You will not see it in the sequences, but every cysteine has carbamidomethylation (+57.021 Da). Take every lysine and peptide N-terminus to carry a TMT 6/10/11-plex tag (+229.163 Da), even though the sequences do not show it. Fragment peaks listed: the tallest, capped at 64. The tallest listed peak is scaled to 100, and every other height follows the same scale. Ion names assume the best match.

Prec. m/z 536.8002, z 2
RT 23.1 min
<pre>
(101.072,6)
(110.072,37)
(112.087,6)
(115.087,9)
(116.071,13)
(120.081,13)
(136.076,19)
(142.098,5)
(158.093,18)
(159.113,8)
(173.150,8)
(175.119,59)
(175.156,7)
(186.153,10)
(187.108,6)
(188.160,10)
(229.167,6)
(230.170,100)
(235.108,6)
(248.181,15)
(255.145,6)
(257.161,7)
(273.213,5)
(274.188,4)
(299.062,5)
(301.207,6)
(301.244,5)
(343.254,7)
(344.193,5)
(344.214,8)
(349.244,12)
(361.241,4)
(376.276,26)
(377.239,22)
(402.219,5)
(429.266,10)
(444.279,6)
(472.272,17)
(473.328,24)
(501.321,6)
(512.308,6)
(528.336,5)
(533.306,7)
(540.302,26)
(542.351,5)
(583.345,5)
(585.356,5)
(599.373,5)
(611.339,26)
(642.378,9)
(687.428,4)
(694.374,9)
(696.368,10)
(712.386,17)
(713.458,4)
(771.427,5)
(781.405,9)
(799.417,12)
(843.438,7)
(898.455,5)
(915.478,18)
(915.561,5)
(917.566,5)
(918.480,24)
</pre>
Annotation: y1 = 175.119; y2 = 274.188; y5 = 533.306; y6 = 696.368; b1 = 377.239; b2 = 540.302; b3 = 611.339; b4 = 712.386; b5 = 799.417; y1-17 = 158.093; y2-17 = 257.161; y3-17 = 344.193; b4-18 = 694.374; b5-18 = 781.405; a1 = 349.244; a2 = 512.308; a3 = 583.345; a5 = 771.427; immonium R-17 = 112.087; immonium F = 120.081; immonium Y = 136.076; cleaved tag = 230.170
Interpretation: FYATSVR 99%
Modified residues: only the fixed ones
Elemental formula: C47[13C]4H78N11[15N]O13
Matched intensity: 51%
Cleavages seen: 6 of 6
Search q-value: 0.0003
Protein's organism: Danio rerio
Precursor neutral mass: 1071.586 Da
Order not fixed by the main ion series: none

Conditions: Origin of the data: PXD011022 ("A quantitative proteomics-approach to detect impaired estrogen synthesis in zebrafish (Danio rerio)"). Organism(s): Danio rerio. For digestion, trypsin was used. Instrument: Q Exactive.